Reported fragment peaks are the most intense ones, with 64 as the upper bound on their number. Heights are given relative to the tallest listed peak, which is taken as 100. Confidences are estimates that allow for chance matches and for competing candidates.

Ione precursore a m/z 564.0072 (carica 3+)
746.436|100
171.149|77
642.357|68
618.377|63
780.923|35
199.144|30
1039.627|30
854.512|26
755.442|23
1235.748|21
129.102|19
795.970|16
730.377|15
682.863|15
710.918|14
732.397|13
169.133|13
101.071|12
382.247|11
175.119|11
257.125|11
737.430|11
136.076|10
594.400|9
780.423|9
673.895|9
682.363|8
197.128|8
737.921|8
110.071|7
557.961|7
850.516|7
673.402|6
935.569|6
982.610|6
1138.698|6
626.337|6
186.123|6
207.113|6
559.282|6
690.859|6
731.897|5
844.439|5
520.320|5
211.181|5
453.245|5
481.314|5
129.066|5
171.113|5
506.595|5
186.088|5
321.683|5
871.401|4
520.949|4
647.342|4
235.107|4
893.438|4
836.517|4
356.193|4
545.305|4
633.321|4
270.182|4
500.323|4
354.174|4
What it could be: {"VVAGQPVGKVIPLQER": "high, 99%"}
Modified residues: none
Formula: C76H132N22O21
Calculated mass: 1688.9937 Da
Share of listed intensity explained: 74%
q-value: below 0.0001
Observed mass: 1689.000 Da
Peak annotations:
y(14)²⁺	746.436
a(2)	171.149
y(5)	642.357
y(11)²⁺	618.377
b(2)	199.144
y(9)	1039.627
y(7)	854.512
y(6)	755.442
y(11)	1235.748
y(15)²⁺	795.970
y(13)²⁺	710.918
int PV-CO	169.133
imm(Q)	101.071
int PVGK	382.247
y(1)	175.119
int AGQ	257.125
y(6)-H2O	737.430
int PVGKVI	594.400
y(12)-NH3²⁺	673.895
int PV	197.128
y(14)-NH3²⁺	737.921
y(12)-H2O²⁺	673.402
b(10)	935.569
y(8)	982.610
y(10)	1138.698
int GK	186.123
y(9)²⁺	520.320
int PVGKV	481.314
int AG	129.066
int VA	171.113
int GQ	186.088
y(5)²⁺	321.683
int VAGQ	356.193
y(4)	545.305
b(3)	270.182

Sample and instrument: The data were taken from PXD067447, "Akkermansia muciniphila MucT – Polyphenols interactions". Sampled organism(s): Akkermansia muciniphila ATCC BAA-835. The sample: strain: MucT (ATCC BAA-835); material: cells; medium: basal medium; treatment: vehicle control; time: 12 h. The proteins were cleaved with trypsin. Fragmentation by HCD; spectra measured on Orbitrap Exploris 480.